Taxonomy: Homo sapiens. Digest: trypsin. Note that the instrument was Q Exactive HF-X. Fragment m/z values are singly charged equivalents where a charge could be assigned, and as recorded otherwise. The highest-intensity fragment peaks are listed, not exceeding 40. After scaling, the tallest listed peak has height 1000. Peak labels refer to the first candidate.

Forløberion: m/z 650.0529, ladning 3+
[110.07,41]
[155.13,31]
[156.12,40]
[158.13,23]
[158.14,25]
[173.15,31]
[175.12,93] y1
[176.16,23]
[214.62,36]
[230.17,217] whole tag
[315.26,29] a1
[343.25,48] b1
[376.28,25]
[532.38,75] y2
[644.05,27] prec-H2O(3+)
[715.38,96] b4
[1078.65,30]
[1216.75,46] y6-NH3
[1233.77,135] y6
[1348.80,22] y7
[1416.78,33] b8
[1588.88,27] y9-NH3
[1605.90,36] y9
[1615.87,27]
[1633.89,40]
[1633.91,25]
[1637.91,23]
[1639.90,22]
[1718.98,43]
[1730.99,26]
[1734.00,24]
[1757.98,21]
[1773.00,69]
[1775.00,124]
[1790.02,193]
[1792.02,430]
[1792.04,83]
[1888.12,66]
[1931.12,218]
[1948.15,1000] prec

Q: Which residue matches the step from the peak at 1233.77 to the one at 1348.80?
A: The two peaks differ by 115.03; this matches aspartate (D), residue mass 115.03.

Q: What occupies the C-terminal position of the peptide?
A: It is arginine (R).

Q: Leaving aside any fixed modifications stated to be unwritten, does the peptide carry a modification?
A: Yes, the peptide bears a TMT 6/10/11-plex tag on the N-terminus, a TMT 6/10/11-plex tag on K7 and a TMT 6/10/11-plex tag on K9.

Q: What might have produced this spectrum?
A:
1) (tmt)-LQEDQSK(tmt)EK(tmt)R, probability 0.99

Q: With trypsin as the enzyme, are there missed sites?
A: Yes; the enzyme missed 2, after K7 and K9.

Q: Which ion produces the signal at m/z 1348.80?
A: mz=1348.80; ion=y7; description=the last 7 residues (DQSKEKR), charge 1+